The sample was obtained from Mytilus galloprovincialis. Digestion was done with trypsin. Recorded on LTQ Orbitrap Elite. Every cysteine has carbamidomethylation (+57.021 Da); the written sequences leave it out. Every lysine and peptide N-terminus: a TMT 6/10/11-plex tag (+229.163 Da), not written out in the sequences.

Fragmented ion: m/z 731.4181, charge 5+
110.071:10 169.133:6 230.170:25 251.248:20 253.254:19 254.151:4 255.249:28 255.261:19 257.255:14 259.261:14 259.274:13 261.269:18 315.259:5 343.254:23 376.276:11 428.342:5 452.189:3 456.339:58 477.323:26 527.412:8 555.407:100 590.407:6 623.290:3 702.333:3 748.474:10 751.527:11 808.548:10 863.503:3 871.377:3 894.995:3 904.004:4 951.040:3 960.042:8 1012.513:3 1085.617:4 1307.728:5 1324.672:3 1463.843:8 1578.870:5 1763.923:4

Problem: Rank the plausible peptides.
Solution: LIVPVGPQGEHQHLLQVDKNEDGTITK (0.99)

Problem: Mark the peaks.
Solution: 555.407 = b3, 456.339 = b2, 477.323 = y2, 230.170 = intact tag, 343.254 = b1, 376.276 = y1, 751.527 = b5, 110.071 = imm. H, 808.548 = b6, 748.474 = y5, 527.412 = a3, 1463.843 = y9, 960.042 = y13(2+), 590.407 = y3, 428.342 = a2, 315.259 = a1, 1578.870 = y10, 254.151 = internal PVG, 863.503 = y6, 894.995 = y12-17(2+), 452.189 = internal QGEH, 951.040 = y13-18(2+)